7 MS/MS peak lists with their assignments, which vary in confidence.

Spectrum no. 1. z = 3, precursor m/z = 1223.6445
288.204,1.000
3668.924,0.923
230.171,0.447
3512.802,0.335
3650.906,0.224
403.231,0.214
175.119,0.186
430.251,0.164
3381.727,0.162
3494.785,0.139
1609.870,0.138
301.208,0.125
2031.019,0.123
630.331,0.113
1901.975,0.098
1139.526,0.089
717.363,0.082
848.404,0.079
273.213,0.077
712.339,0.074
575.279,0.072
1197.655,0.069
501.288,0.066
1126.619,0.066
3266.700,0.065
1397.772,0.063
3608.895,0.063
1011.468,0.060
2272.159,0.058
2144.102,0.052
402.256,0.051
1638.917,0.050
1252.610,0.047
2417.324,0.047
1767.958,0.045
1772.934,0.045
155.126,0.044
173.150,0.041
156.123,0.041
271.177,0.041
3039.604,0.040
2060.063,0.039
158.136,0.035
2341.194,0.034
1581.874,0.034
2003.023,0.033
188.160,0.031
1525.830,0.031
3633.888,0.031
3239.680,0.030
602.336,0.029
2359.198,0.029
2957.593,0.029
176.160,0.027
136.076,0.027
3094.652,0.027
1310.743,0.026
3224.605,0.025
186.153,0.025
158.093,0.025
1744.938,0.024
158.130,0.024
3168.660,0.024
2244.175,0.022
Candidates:
#1 (tmt)-AEAESMYQIK(tmt)YEELQSLAGK(tmt)HGDDLR, 0.99
Chemical formula: C152[13C]12H261N38[15N]3O51S
Precursor mass error: -0.2 ppm
Matched intensity: 86%
Protein: Keratin, type II cytoskeletal 8 (KRT8, P05787)
Assignments:
288.204,1.000 <y2>
3668.924,0.923 <prec>
230.171,0.447 <whole tag>
3512.802,0.335 <none>
3650.906,0.224 <none>
403.231,0.214 <y3>
175.119,0.186 <y1>
430.251,0.164 <b2>
3381.727,0.162 <b24>
3494.785,0.139 <b25>
1609.870,0.138 <b10>
301.208,0.125 <b1>
2031.019,0.123 <b13>
630.331,0.113 <b4>
1901.975,0.098 <b12>
1139.526,0.089 <b8>
717.363,0.082 <b5>
848.404,0.079 <b6>
273.213,0.077 <a1>
712.339,0.074 <y6>
575.279,0.072 <y5>
1197.655,0.069 <y9>
501.288,0.066 <b3>
1126.619,0.066 <y8>
3266.700,0.065 <b23>
1397.772,0.063 <y11>
3608.895,0.063 <none>
1011.468,0.060 <b7>
2272.159,0.058 <b15>
2144.102,0.052 <b14>
402.256,0.051 <a2>
1638.917,0.050 <y13>
1252.610,0.047 <b9>
2417.324,0.047 <y17>
1767.958,0.045 <y14>
1772.934,0.045 <b11>
155.126,0.044 <none>
173.150,0.041 <none>
156.123,0.041 <none>
271.177,0.041 <y2-17>
3039.604,0.040 <y22>
2060.063,0.039 <y16>
158.136,0.035 <none>
2341.194,0.034 <b16-18>
1581.874,0.034 <a10>
2003.023,0.033 <a13>
188.160,0.031 <none>
1525.830,0.031 <y12>
3633.888,0.031 <none>
3239.680,0.030 <y24>
602.336,0.029 <a4>
2359.198,0.029 <b16>
2957.593,0.029 <b20>
176.160,0.027 <none>
136.076,0.027 <immonium Y>
3094.652,0.027 <b21>
1310.743,0.026 <y10>
3224.605,0.025 <none>
186.153,0.025 <none>
158.093,0.025 <y1-17>
1744.938,0.024 <a11>
158.130,0.024 <none>
3168.660,0.024 <y23>
2244.175,0.022 <a15>

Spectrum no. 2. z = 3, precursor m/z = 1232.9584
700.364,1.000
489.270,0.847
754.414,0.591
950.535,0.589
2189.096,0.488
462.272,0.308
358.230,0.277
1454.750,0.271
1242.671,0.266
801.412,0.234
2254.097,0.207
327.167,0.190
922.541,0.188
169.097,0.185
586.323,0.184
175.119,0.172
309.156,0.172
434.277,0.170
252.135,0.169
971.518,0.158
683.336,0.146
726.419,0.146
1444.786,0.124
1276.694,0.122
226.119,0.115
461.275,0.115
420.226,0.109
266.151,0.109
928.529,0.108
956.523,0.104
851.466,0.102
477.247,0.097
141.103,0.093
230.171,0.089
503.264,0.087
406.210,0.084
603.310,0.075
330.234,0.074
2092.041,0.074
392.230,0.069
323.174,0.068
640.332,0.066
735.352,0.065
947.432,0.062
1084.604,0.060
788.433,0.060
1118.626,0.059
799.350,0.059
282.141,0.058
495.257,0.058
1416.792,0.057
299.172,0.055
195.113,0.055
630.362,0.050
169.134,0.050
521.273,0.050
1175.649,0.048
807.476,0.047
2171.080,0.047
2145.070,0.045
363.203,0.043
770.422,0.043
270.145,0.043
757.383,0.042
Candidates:
#1 (tmt)-GAMPPAPVPAGTPAPPGPATMM(ox)PDGTLGLTPPTTER, 0.50
#2 (tmt)-GAMPPAPVPAGTPAPPGPATM(ox)MPDGTLGLTPPTTER, 0.45
Too few site-determining ions to place the modification firmly.
Protein: Non-POU domain-containing octamer-binding protein (NONO, Q15233)
Assignments, assuming the first:
700.364,1.000 <y6>
489.270,0.847 <b3>
754.414,0.591 <b6>
950.535,0.589 <b8>
2189.096,0.488 <y22-64>
462.272,0.308 <internal PPAPV>
358.230,0.277 <b2>
1454.750,0.271 <y14>
1242.671,0.266 <y12>
801.412,0.234 <y7>
2254.097,0.207 <none>
327.167,0.190 <internal PAGT>
922.541,0.188 <a8>
169.097,0.185 <internal PA>
586.323,0.184 <b4>
175.119,0.172 <y1>
309.156,0.172 <none>
434.277,0.170 <none>
252.135,0.169 <internal PPG>
971.518,0.158 <y9>
683.336,0.146 <y6-17>
726.419,0.146 <a6>
1444.786,0.124 <b14>
1276.694,0.122 <b12>
226.119,0.115 <internal PAG>
461.275,0.115 <a3>
420.226,0.109 <internal PAPPG>
266.151,0.109 <internal PPA>
928.529,0.108 <none>
956.523,0.104 <none>
851.466,0.102 <b7>
477.247,0.097 <none>
141.103,0.093 <internal PA-28>
230.171,0.089 <whole tag>
503.264,0.087 <none>
406.210,0.084 <none>
603.310,0.075 <y5>
330.234,0.074 <a2>
2092.041,0.074 <y21-64>
392.230,0.069 <none>
323.174,0.068 <internal APPG>
640.332,0.066 <none>
735.352,0.065 <none>
947.432,0.062 <none>
1084.604,0.060 <y10>
788.433,0.060 <none>
1118.626,0.059 <b10>
799.350,0.059 <none>
282.141,0.058 <none>
495.257,0.058 <internal PAGTPA>
1416.792,0.057 <a14>
299.172,0.055 <none>
195.113,0.055 <internal PP>
630.362,0.050 <none>
169.134,0.050 <none>
521.273,0.050 <internal PPGPAT>
1175.649,0.048 <b11>
807.476,0.047 <none>
2171.080,0.047 <none>
2145.070,0.045 <none>
363.203,0.043 <internal PPAP>
770.422,0.043 <none>
270.145,0.043 <internal TPA>
757.383,0.042 <none>

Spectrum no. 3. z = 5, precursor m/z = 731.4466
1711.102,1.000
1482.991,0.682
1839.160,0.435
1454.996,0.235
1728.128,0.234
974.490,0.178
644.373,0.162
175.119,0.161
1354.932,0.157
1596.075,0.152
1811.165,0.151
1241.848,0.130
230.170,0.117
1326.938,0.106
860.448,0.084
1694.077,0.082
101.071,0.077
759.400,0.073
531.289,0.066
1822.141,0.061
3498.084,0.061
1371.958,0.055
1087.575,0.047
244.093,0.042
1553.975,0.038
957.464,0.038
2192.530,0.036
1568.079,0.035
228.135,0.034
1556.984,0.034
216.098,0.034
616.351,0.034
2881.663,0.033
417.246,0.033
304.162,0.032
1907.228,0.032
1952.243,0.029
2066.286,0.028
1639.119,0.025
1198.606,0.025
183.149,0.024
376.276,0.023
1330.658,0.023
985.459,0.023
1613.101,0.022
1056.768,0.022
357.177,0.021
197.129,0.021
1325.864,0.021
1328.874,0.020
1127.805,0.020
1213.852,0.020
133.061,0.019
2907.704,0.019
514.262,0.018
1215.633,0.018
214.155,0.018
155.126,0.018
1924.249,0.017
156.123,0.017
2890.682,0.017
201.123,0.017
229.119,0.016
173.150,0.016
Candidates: unassigned

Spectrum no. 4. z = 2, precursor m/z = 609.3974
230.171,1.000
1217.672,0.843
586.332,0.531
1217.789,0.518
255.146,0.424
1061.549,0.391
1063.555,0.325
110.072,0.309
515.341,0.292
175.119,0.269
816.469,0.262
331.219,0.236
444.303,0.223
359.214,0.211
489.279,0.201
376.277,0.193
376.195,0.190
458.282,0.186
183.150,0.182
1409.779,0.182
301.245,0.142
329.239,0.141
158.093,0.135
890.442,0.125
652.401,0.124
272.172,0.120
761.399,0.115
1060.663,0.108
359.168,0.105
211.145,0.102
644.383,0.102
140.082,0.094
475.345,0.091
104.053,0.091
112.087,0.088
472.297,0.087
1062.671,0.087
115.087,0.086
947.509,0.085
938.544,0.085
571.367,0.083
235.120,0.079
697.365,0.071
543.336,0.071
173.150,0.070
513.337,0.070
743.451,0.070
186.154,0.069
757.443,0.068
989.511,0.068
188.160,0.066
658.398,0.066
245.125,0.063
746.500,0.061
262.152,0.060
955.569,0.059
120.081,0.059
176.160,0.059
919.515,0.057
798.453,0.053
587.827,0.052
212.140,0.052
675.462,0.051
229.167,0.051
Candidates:
#1 (tmt)-EIATVVK(tmt), 0.70
Assignments:
230.171,1.000 <whole tag>
1217.672,0.843 <none>
586.332,0.531 <none>
1217.789,0.518 <prec>
255.146,0.424 <none>
1061.549,0.391 <none>
1063.555,0.325 <none>
110.072,0.309 <none>
515.341,0.292 <a3>
175.119,0.269 <none>
816.469,0.262 <none>
331.219,0.236 <a1>
444.303,0.223 <a2>
359.214,0.211 <b1>
489.279,0.201 <none>
376.277,0.193 <y1>
376.195,0.190 <none>
458.282,0.186 <none>
183.150,0.182 <none>
1409.779,0.182 <none>
301.245,0.142 <none>
329.239,0.141 <none>
158.093,0.135 <none>
890.442,0.125 <none>
652.401,0.124 <none>
272.172,0.120 <none>
761.399,0.115 <none>
1060.663,0.108 <none>
359.168,0.105 <none>
211.145,0.102 <none>
644.383,0.102 <b4>
140.082,0.094 <none>
475.345,0.091 <y2>
104.053,0.091 <none>
112.087,0.088 <none>
472.297,0.087 <b2>
1062.671,0.087 <none>
115.087,0.086 <none>
947.509,0.085 <none>
938.544,0.085 <none>
571.367,0.083 <none>
235.120,0.079 <none>
697.365,0.071 <none>
543.336,0.071 <b3>
173.150,0.070 <none>
513.337,0.070 <none>
743.451,0.070 <b5>
186.154,0.069 <none>
757.443,0.068 <none>
989.511,0.068 <none>
188.160,0.066 <none>
658.398,0.066 <none>
245.125,0.063 <none>
746.500,0.061 <y5>
262.152,0.060 <none>
955.569,0.059 <none>
120.081,0.059 <none>
176.160,0.059 <none>
919.515,0.057 <none>
798.453,0.053 <none>
587.827,0.052 <none>
212.140,0.052 <none>
675.462,0.051 <y4>
229.167,0.051 <none>

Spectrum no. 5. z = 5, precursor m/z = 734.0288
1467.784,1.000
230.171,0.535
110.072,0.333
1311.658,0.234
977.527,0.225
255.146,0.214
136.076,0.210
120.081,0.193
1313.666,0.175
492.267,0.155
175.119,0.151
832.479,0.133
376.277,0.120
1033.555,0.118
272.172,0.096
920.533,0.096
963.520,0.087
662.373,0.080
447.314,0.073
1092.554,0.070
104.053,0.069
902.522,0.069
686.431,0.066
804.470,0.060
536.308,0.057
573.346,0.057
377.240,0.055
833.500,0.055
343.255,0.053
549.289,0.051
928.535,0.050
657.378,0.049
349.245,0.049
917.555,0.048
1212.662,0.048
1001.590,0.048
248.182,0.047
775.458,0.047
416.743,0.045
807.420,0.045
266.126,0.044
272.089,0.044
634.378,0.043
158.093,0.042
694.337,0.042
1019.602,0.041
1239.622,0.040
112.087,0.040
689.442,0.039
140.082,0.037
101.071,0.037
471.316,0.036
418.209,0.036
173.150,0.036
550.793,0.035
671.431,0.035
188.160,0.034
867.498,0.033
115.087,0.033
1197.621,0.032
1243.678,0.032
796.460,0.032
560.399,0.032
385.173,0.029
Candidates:
#1 (tmt)-LQLSVQK(tmt)PEQVIK(tmt)EDVSELRNELQR, 0.90
Chemical formula: C152[13C]12H280N41[15N]3O49
Precursor mass error: -0.2 ppm
Matched intensity: 16%
Protein: Mediator of RNA polymerase II transcription subunit 28 (MED28, Q9H204)
Assignments:
1467.784,1.000 <none>
230.171,0.535 <whole tag>
110.072,0.333 <none>
1311.658,0.234 <none>
977.527,0.225 <none>
255.146,0.214 <none>
136.076,0.210 <none>
120.081,0.193 <none>
1313.666,0.175 <none>
492.267,0.155 <none>
175.119,0.151 <y1>
832.479,0.133 <none>
376.277,0.120 <none>
1033.555,0.118 <none>
272.172,0.096 <none>
920.533,0.096 <none>
963.520,0.087 <none>
662.373,0.080 <none>
447.314,0.073 <none>
1092.554,0.070 <none>
104.053,0.069 <none>
902.522,0.069 <none>
686.431,0.066 <none>
804.470,0.060 <none>
536.308,0.057 <none>
573.346,0.057 <none>
377.240,0.055 <none>
833.500,0.055 <none>
343.255,0.053 <b1>
549.289,0.051 <none>
928.535,0.050 <y7>
657.378,0.049 <none>
349.245,0.049 <none>
917.555,0.048 <none>
1212.662,0.048 <none>
1001.590,0.048 <none>
248.182,0.047 <none>
775.458,0.047 <none>
416.743,0.045 <none>
807.420,0.045 <none>
266.126,0.044 <none>
272.089,0.044 <none>
634.378,0.043 <none>
158.093,0.042 <y1-17>
694.337,0.042 <none>
1019.602,0.041 <none>
1239.622,0.040 <none>
112.087,0.040 <immonium R-17>
689.442,0.039 <none>
140.082,0.037 <none>
101.071,0.037 <immonium Q>
471.316,0.036 <b2>
418.209,0.036 <none>
173.150,0.036 <none>
550.793,0.035 <none>
671.431,0.035 <b4>
188.160,0.034 <none>
867.498,0.033 <none>
115.087,0.033 <none>
1197.621,0.032 <none>
1243.678,0.032 <y10>
796.460,0.032 <none>
560.399,0.032 <none>
385.173,0.029 <none>

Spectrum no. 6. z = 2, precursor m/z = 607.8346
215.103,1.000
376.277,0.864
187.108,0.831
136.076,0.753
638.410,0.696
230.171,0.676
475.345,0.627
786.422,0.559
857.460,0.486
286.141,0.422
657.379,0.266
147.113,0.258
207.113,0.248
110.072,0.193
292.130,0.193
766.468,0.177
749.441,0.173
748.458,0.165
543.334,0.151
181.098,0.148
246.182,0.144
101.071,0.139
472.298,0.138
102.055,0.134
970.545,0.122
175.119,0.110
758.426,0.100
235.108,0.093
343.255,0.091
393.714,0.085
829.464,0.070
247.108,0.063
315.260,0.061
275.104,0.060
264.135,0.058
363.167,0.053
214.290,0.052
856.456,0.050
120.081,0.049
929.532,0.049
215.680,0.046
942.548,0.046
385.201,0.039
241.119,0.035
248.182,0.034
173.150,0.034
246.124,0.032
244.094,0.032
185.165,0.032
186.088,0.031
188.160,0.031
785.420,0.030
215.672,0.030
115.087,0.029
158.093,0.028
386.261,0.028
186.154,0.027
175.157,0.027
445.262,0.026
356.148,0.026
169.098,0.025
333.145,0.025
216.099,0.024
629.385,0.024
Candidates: unassigned

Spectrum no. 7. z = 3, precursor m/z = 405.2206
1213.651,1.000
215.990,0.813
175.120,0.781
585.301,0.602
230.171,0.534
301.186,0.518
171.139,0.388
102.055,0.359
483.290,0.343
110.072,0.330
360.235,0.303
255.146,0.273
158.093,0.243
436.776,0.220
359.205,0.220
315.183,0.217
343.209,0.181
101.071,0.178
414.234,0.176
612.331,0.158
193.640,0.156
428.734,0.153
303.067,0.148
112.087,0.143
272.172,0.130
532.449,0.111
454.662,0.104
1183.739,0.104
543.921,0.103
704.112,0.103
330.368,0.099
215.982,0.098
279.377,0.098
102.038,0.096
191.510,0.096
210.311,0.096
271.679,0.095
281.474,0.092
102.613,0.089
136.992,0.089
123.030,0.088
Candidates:
#1 (tmt)-RNEPESPR, 0.90
Chemical formula: C47[13C]4H85N16[15N]O17
Precursor mass error: -1.2 ppm
Matched intensity: 51%
Protein: Pre-mRNA-splicing factor ATP-dependent RNA helicase PRP16 (DHX38, Q92620)
Assignments:
1213.651,1.000 <prec>
215.990,0.813 <none>
175.120,0.781 <y1>
585.301,0.602 <y5>
230.171,0.534 <whole tag>
301.186,0.518 <none>
171.139,0.388 <none>
102.055,0.359 <immonium E>
483.290,0.343 <b2-17>
110.072,0.330 <none>
360.235,0.303 <none>
255.146,0.273 <y2-17>
158.093,0.243 <y1-17>
436.776,0.220 <none>
359.205,0.220 <y3>
315.183,0.217 <b3^2>
343.209,0.181 <none>
101.071,0.178 <none>
414.234,0.176 <none>
612.331,0.158 <b3-17>
193.640,0.156 <b1^2>
428.734,0.153 <none>
303.067,0.148 <none>
112.087,0.143 <immonium R-17>
272.172,0.130 <y2>
532.449,0.111 <none>
454.662,0.104 <none>
1183.739,0.104 <none>
543.921,0.103 <none>
704.112,0.103 <none>
330.368,0.099 <none>
215.982,0.098 <none>
279.377,0.098 <none>
102.038,0.096 <none>
191.510,0.096 <none>
210.311,0.096 <none>
271.679,0.095 <none>
281.474,0.092 <none>
102.613,0.089 <none>
136.992,0.089 <none>
123.030,0.088 <none>

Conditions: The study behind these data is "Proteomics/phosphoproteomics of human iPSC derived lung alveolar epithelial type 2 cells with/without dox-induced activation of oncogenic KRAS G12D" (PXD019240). Species: Homo sapiens. Proteolysis: trypsin. Measurements were performed with Q Exactive HF-X as the instrument. Note that fragments of known charge are reported as if singly charged.